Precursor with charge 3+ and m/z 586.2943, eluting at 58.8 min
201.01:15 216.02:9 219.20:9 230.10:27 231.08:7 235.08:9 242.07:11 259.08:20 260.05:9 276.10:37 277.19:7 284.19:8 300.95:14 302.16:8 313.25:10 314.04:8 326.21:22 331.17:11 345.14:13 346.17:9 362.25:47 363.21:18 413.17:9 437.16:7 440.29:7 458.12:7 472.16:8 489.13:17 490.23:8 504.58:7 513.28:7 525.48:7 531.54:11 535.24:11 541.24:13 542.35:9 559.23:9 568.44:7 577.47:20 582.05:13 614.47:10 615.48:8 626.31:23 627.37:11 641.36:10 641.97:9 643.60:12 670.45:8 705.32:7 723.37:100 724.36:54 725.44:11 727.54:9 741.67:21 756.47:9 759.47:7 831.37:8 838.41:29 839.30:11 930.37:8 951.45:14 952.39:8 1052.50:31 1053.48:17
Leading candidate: FQSLTQTLDPHYHGL [99%]
PTMs: none
Formula: C80H117N21O24
Calculated monoisotopic mass: 1755.8580 Da
Precursor mass error: +1.7 ppm
Matched intensity: 50%
Cleavage: one end was not made by the enzyme
Matched peaks: y6 (723.37), y6 13C (724.36), y6 2+ (362.25), b2 (276.10), y9 (1052.50), y7 (838.41), y5 (626.31), y3 (326.21), y13 2+ (741.67), b2-NH3 (259.08), y9 13C (1053.48), y8 (951.45), b3-H2O (345.14), y7 13C (839.30), y5 13C (627.37), y11 2+ (641.36), y8 13C (952.39)

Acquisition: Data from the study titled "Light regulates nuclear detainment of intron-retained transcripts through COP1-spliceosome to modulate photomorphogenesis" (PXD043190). The sample under study is from Arabidopsis thaliana. Sample conditions: genotype: DCS6 overexpression (YFP tag); treatment: immunoprecipitation bait DCS6 (YFP tag). The peptides result from digestion with trypsin. Acquisition: HCD on Orbitrap Fusion. Expect fragment mass errors of up to 0.5 m/z.